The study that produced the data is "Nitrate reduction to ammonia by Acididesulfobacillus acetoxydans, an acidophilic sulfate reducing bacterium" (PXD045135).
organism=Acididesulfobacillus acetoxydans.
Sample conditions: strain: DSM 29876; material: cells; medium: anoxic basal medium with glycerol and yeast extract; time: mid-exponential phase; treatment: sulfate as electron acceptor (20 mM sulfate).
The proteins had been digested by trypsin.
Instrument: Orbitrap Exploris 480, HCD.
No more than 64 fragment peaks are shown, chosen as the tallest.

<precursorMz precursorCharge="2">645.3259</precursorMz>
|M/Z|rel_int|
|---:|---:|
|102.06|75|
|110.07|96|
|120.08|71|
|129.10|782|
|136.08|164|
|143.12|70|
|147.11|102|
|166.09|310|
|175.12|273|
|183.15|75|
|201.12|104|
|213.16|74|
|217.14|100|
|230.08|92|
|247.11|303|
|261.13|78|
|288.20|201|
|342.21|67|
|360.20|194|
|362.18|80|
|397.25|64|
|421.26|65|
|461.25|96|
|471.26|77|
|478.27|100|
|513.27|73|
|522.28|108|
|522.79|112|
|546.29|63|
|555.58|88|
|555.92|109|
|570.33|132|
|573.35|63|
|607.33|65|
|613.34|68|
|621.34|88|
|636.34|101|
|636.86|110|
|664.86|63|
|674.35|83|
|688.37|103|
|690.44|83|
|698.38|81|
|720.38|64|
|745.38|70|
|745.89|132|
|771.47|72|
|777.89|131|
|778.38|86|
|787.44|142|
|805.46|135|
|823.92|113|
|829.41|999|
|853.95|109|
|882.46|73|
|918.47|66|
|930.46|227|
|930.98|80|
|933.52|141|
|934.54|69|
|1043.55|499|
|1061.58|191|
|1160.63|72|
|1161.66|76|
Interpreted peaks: 175.12: y1 +R; 546.29: y4 +IEE; 829.41: y7 +PGE; 930.46: y8 +T; 1043.55: y9 +L; 247.11: b2 +VM[+15.9949]; 360.20: b3 +L; 461.25: b4 +T; 513.27: y9-H2O^2+; 397.25: b4-CH4SO; 362.18: int(M[+15.9949]LT); 102.06: immonium E
ID: VM[+15.9949]LTPGEIEER
P(correct): 0.99
Modifications: oxidation on M2
Calculated monoisotopic mass: 1288.6333 Da
Precursor error: +3.1 ppm
Matched intensity: 33%
Cleavages seen: 5 of 10
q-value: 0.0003
Source protein: protein-tyrosine-phosphatase (DEACI_2071, A0A8S0Y0I0)
Residues: 58-68
Order not shown by the fragments: V1-M2, P5-E7, I8-E10